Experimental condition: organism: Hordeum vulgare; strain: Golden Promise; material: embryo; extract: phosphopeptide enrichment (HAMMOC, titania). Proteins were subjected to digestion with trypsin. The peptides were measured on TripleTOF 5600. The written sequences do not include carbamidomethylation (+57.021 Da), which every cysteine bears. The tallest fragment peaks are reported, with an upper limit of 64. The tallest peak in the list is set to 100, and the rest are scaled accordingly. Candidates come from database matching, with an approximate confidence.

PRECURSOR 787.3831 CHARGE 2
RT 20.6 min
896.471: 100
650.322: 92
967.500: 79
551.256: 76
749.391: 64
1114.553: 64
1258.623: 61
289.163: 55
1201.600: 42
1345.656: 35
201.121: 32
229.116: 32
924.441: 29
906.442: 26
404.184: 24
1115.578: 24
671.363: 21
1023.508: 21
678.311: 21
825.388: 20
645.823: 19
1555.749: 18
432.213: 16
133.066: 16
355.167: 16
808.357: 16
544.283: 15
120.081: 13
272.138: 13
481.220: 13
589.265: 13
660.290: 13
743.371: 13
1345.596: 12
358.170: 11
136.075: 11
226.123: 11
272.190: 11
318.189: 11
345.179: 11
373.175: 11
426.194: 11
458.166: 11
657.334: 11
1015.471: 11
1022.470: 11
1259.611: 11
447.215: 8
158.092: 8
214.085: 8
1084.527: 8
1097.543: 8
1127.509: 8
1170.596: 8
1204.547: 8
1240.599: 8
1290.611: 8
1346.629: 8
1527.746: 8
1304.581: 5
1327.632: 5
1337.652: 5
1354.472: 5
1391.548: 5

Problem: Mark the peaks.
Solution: 289.16 -> y2 +NR, 404.18 -> y3 +D, 551.26 -> y4 +F, 650.32 -> y5 +V, 749.39 -> y6 +V, 896.47 -> y7 +F, 967.50 -> y8 +A, 1114.55 -> y9 +F, 1201.60 -> y10 +S, 1258.62 -> y11 +G, 1345.66 -> y12 +S, 229.12 -> b2 +DL, 373.18 -> b4 +SG, 678.31 -> b7 +SFA, 825.39 -> b8 +F, 924.44 -> b9 +V, 1023.51 -> b10 +V, 1170.60 -> b11 +F, 158.09 -> y1-17, 272.14 -> y2-17, 1097.54 -> y9-17, 1240.60 -> y11-18, 1327.63 -> y12-18, 355.17 -> b4-18, 589.27 -> b6-18, 660.29 -> b7-18, 906.44 -> b9-18, 201.12 -> a2, 345.18 -> a4, 120.08 -> imm(F)

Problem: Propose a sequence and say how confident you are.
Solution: DLSGSFAFVVFDNR (high, 99%)